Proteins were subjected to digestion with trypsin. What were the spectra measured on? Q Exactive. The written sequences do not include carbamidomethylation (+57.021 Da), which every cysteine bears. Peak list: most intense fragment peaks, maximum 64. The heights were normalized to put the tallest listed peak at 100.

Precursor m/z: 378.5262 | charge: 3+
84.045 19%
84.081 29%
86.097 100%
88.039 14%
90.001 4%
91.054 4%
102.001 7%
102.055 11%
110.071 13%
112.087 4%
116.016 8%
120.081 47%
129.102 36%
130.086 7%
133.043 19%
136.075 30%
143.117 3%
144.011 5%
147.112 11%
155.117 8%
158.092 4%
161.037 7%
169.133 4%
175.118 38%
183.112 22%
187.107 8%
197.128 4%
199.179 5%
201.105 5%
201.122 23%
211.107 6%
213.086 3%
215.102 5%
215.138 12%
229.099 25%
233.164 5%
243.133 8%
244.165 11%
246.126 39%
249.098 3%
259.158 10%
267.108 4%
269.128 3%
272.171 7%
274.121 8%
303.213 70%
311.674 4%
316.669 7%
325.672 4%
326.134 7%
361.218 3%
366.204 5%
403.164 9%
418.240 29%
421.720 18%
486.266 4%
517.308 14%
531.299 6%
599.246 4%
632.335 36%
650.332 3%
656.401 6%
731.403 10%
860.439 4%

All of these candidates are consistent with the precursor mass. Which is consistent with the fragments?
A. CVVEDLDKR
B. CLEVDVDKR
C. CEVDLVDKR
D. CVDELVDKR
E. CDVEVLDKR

It is B, CLEVDVDKR.

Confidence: near certain
Interpreted peaks: 84.045 is imm(E-H2O) | 84.081 is imm(K-NH3) | 86.097 is imm(L/I) | 88.039 is imm(D) | 102.055 is imm(E) | 112.087 is imm(R-NH3) | 133.043 is a1 | 158.092 is y1-NH3 | 175.118 is y1 | 187.107 is internal VD-CO | 215.102 is internal VD | 215.138 is internal LE-CO | 243.133 is internal LE | 246.126 is a2 | 259.158 is y4²⁺ | 274.121 is b2 | 303.213 is y2 | 316.669 is y5²⁺ | 366.204 is y6²⁺ | 403.164 is b3 | 418.240 is y3 | 421.720 is y7-H2O²⁺ | 517.308 is y4 | 599.246 is b5-H2O | 632.335 is y5 | 731.403 is y6 | 860.439 is y7